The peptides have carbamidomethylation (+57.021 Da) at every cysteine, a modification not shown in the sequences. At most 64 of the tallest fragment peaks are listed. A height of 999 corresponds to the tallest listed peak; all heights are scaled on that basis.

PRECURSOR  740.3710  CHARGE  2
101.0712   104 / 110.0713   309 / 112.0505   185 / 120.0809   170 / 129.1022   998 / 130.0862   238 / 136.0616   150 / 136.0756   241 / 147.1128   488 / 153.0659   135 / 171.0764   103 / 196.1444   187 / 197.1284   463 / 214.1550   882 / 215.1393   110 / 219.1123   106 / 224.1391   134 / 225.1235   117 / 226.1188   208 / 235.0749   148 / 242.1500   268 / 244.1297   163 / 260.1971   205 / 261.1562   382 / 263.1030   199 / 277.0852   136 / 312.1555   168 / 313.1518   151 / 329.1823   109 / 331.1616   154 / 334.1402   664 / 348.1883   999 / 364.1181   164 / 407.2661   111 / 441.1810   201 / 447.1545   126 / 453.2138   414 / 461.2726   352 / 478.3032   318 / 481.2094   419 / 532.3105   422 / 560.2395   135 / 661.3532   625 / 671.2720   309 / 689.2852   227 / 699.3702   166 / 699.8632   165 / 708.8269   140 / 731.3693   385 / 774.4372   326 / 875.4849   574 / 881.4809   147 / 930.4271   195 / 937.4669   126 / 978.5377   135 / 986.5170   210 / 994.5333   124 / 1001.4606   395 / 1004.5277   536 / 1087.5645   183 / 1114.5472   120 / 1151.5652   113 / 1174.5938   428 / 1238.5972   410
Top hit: QLSM(ox)ETIEAISNK, secure, 99%
Elemental formula: C61H106N16O24S
Monoisotopic mass: 1478.7287 Da
Error: -0.8 ppm
Bonds covered: 11 of 12
Residues whose order the peaks leave open: Q1-L2
Peak annotations:
a(1) 101.07
y(1)-H2O 129.10
y(1)-NH3 130.09
y(1) 147.11
TI-H2O internal 197.13
a(2) 214.16
TI internal 215.14
b(2)-H2O 224.14
b(2)-NH3 225.12
SM(ox) internal 235.07
b(2) 242.15
y(2)-NH3 244.13
y(2) 261.16
M(ox)E internal 277.09
b(3)-NH3 312.16
b(3) 329.18
y(3)-NH3 331.16
y(3) 348.19
SM(ox)E internal 364.12
y(4) 461.27
y(5) 532.31
y(6) 661.35
b(6)-NH3 689.29
precursor-H2O 2+ 731.37
y(7) 774.44
y(8) 875.48
b(8)-H2O 930.43
y(9)-H2O 986.52
b(9)-H2O 1001.46
y(9) 1004.53
y(10)-CH4SO 1087.56
b(10)-H2O 1114.55
y(10) 1151.57
y(11)-CH4SO 1174.59
y(11) 1238.60

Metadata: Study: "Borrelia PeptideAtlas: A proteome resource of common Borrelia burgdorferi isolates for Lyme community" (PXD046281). The sample under study is from Borreliella burgdorferi. Sample details: run type: fraction series; strain: B31-5A4; extract: total proteome, high pH reversed-phase fractionation; fraction: fraction 1.